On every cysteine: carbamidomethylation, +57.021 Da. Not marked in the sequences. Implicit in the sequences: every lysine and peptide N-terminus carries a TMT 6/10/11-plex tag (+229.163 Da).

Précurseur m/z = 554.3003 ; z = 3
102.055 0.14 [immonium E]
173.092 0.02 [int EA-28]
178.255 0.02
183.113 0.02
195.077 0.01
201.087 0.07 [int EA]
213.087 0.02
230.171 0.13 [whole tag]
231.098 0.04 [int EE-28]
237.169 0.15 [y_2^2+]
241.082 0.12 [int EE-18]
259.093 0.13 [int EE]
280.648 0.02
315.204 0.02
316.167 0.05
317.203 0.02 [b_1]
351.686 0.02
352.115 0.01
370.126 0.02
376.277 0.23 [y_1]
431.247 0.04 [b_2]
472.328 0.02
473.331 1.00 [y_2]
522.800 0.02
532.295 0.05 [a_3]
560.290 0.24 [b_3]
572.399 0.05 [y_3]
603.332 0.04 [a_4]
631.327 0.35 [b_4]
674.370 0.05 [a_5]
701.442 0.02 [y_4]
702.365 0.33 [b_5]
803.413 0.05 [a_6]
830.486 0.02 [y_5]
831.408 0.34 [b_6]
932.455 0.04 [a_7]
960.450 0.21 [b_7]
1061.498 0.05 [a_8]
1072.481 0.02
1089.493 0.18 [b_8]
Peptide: SNEAAEEEVPK 99%
Modifications: only the fixed ones; Chemical formula: C65[13C]8H119N15[15N]2O26; Precursor mass error: +4.2 ppm; Explained intensity: 94%; Backbone bonds with an ion: 10 of 10; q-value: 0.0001; Organism: Desulfitobacterium hafniense

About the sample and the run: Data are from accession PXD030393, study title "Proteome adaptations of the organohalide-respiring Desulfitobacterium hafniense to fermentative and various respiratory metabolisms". Sample source (organism): Desulfitobacterium hafniense DCB-2. Conditions of this sample: strain: DCB-2; material: cells; extract: OFF-Gel peptide fraction; fraction: 01. Digestion: trypsin. Instrument: Orbitrap Fusion Lumos (fragmentation by HCD).